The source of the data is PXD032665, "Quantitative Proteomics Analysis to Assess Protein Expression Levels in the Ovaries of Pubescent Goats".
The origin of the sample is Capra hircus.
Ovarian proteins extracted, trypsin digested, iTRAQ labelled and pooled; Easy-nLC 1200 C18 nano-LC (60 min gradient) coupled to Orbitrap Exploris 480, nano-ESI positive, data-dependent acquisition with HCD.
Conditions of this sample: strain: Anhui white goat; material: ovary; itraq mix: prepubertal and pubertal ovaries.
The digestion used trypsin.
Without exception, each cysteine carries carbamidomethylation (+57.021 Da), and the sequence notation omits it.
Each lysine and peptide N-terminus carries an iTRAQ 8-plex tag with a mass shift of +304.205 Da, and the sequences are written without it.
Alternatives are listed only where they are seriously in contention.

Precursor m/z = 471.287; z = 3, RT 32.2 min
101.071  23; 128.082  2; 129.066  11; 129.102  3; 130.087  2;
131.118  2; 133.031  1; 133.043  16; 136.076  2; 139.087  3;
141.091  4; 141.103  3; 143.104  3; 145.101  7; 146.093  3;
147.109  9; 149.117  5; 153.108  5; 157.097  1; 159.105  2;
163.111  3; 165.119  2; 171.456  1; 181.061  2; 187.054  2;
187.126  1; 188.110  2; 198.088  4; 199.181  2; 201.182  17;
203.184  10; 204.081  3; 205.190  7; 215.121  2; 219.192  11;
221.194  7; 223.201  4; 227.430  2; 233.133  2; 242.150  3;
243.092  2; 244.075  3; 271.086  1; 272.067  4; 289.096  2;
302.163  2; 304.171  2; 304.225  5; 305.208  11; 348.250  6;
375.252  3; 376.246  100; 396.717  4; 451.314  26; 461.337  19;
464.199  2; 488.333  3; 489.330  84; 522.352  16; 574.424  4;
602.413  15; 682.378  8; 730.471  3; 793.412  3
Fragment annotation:
- y1+, 451.31
- y2+, 522.35
- y3+, 682.38
- b1+, 376.25
- b2+, 489.33
- b3+, 602.41
- b4+, 730.47
- y4-NH3+, 793.41
- a1+, 348.25
- a2+, 461.34
- a3+, 574.42
- int. IQ, 242.15
- int. QC, 289.10
- immonium Q, 101.07
- immonium C(cam), 133.04
- tag ion, 305.21
Possible identities:
1. ALIQCAK (99%)
PTMs: only the fixed ones | Intensity explained: 65% | Precursor neutral mass: 1410.839 Da